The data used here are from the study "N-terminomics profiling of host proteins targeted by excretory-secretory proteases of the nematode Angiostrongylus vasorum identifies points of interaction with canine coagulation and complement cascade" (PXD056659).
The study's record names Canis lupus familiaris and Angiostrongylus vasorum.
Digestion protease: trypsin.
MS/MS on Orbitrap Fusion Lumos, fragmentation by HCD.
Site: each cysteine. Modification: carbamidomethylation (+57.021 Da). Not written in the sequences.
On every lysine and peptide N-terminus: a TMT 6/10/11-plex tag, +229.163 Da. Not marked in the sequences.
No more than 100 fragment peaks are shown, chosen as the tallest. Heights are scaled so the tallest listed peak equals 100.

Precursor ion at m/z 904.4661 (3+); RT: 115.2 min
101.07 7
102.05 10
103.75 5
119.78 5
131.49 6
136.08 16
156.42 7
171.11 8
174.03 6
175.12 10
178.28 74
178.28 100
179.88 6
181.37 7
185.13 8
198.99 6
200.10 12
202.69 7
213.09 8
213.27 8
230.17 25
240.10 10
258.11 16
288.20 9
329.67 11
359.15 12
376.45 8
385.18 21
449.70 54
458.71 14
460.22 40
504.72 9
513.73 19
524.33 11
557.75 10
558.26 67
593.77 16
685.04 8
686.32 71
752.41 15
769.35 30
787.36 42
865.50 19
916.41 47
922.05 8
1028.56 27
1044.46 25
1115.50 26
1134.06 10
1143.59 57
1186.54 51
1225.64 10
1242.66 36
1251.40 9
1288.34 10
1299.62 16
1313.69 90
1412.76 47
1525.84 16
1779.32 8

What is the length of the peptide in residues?
22 amino acid residues.

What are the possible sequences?
DDPETEQAALVAVDYINNHVLR
Match confidence: high, 99%

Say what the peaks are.
y1 (175.12), y2 (288.20), y4 (524.33), y6 (752.41), y7 (865.50), y8 (1028.56), y9 (1143.59), y10 (1242.66), y11 (1313.69), y12 (1412.76), y13 (1525.84), b2 (460.22), b4 (686.32), b5 (787.36), b6 (916.41), b7 (1044.46), b8 (1115.50), b9 (1186.54), b10 (1299.62), y10-NH3 (1225.64), b5-H2O (769.35), internal VA (171.11), internal AL (185.13), internal QA (200.10), internal DP (213.09), internal EQ-H2O (240.10), internal EQ (258.11), internal TEQ (359.15), immonium Q (101.07), immonium E (102.05), immonium Y (136.08), tag ion (230.17)